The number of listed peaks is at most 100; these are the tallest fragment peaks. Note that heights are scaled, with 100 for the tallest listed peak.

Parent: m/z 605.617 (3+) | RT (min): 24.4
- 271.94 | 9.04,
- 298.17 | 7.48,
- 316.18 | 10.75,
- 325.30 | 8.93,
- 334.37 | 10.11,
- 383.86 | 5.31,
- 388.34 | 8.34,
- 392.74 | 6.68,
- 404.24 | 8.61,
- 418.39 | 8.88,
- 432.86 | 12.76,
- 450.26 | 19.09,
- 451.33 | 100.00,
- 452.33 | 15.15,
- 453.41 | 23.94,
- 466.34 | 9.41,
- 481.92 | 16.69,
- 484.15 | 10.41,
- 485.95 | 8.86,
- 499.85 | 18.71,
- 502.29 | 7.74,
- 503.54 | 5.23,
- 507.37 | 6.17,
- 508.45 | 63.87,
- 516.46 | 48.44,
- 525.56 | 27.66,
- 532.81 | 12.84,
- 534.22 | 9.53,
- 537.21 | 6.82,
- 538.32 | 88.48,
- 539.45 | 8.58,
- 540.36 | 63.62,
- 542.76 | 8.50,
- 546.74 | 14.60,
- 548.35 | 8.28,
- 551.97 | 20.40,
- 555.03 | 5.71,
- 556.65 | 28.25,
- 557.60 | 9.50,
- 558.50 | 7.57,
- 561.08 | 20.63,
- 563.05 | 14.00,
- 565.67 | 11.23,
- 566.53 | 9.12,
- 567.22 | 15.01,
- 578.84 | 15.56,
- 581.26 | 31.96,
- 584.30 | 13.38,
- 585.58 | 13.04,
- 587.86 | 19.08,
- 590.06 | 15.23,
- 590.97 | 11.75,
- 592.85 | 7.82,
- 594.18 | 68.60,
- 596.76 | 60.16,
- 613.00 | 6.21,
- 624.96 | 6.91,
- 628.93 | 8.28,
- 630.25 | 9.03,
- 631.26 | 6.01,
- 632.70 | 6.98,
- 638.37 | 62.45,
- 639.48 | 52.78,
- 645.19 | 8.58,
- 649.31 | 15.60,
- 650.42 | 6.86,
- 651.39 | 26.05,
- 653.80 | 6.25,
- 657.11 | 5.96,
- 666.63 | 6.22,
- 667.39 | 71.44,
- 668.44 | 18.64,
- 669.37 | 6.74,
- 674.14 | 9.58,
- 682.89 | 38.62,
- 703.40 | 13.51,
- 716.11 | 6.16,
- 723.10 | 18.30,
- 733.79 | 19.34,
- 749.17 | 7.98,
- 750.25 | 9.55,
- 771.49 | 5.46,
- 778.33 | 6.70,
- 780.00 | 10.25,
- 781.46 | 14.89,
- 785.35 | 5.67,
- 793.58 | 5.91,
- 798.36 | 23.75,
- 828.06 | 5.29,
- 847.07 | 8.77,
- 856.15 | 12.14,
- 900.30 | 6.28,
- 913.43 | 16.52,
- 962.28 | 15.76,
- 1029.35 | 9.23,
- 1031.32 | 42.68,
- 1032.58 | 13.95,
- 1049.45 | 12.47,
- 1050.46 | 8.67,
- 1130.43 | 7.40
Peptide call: (tmtpro)-S(ph)EDMDSVESK(tmtpro)
Probability correct: 0.99
Competing matches: nothing close
Chemical formula: C59[13C]14H122N13[15N]4O31PS
Theoretical neutral mass: 1813.8302 Da
Source protein: Activating transcription factor 7-interacting protein 1 (Atf7ip, Q7TT18)
Residues: 593-602
Taxon: Mus musculus
Precursor neutral mass: 1813.829 Da
Peaks accounted for: 451.33 is y1 +K(tmtpro) | 538.32 is y2 +S | 667.39 is y3 +E | 334.37 is y3(2+) | 383.86 is y4(2+) +V | 716.11 is b3 +(tmtpro)-S(ph)ED | 962.28 is b5 +MD | 481.92 is b5(2+) | 1049.45 is b6 +S | 682.89 is b9(2+) +VES | 432.86 is b5-H3PO4(2+) | 516.46 is b6-H2O(2+) | 1130.43 is b7-H2O | 452.33 is y1+i | 539.45 is y2+i | 668.44 is y3+i | 1050.46 is b6+i

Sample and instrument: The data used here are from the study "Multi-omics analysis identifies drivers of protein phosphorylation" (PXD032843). Organism of origin: Mus musculus. Experimental condition: strain: Collaborative Cross strains (mixed in multiplex); material: kidney; treatment: fasted 6 hours; extract: Fe-NTA phosphopeptide enrichment; multiplexed samples: male and female mice of 58 Collaborative Cross strains plus pooled reference. For digestion, Lys-C was used. Fragmentation used: CID. MS2 resolution: low (0.5 m/z tolerance).